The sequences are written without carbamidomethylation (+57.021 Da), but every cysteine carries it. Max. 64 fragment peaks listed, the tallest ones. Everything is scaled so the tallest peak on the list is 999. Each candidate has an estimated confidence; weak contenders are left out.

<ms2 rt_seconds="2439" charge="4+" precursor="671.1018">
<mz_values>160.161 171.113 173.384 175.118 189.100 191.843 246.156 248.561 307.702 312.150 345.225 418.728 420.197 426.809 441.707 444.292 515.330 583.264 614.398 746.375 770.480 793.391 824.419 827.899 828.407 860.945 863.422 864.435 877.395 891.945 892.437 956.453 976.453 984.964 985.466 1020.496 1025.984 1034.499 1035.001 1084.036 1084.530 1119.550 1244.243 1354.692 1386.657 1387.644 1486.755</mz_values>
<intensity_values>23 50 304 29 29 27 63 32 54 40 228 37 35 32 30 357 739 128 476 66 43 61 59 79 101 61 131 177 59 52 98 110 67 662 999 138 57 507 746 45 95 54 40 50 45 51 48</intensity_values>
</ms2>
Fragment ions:
175.118 y1 +R
246.156 y2 +A
345.225 y3 +V
444.292 y4 +V
515.330 y5 +A
614.398 y6 +V
307.702 y6++
770.480 y8 +GV
420.197 b4
583.264 b5 +Y
793.391 b7 +PL
864.435 b8 +A
746.375 b13++
827.899 b14++ +Y
863.422 b15++ +A
956.453 b17++ +GE
984.964 b18++ +G
1034.499 b19++ +V
1084.036 b20++ +V
1119.550 b21++ +A
976.453 b18-NH3++
1025.984 b19-NH3++
171.113 int AV
828.407 b14++ M+1
985.466 b18++ M+1
1035.001 b19++ M+1
1084.530 b20++ M+1
Potential peptides:
* NPAHYPLAVEYVHYAGEGVVAVVAR (confidence 99%)
Chemical formula: C124H185N33O34; Precursor error: +0.7 ppm; Explained intensity: 83%; Bonds covered: 15 of 24; Protein: Carbon monoxide dehydrogenase large chain (cutL1, A0A0D8FW69); Position in protein: 99-123; Taxon: Ferrimicrobium acidiphilum; Order not fixed by the main ion series: N1-H4, P6-L7, V9-H13, G16-E17

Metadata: The sample was prepared from Ferrimicrobium acidiphilum DSM 19497. Sample details: strain: DSM 19497; material: cells. Proteolysis: trypsin. Acquired on Orbitrap Fusion with HCD.